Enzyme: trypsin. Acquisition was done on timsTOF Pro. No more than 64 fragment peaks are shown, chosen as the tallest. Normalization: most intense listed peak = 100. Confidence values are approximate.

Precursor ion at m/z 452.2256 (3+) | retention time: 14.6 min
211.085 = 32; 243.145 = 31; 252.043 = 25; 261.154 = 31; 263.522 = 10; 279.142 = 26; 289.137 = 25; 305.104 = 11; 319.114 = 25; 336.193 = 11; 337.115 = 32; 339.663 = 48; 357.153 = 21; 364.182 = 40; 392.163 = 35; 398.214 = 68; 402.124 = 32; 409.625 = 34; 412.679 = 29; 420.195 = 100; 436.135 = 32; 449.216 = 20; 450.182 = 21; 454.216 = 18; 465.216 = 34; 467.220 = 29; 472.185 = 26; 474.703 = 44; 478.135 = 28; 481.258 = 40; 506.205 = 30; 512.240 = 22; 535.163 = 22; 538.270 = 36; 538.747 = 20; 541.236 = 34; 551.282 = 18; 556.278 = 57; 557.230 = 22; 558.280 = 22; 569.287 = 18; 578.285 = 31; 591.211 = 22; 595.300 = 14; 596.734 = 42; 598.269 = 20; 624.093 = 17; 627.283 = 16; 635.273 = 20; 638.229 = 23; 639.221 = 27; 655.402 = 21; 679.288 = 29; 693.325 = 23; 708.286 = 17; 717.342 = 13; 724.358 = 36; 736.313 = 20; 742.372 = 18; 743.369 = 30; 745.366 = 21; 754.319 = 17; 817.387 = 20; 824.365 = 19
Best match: FIHTNWTGHGGK
Confidence in the match: fairly confident
Molecular formula: C62H87N19O16
Mass error: -2.1 ppm
Intensity explained: 25%
Observed mass: 1353.655 Da
Order not shown by the fragments: F1-H3, T4-N5, T7-H9, G10-K12
Marked peaks: [(420.195, "y8-NH3(2+)"), (398.214, "b3"), (556.278, "y6"), (481.258, "b4-H2O"), (724.358, "y7-H2O"), (538.270, "y6-H2O"), (261.154, "y3"), (243.145, "b2-H2O"), (538.747, "b9-H2O(2+)"), (742.372, "y7"), (595.300, "b5-H2O")]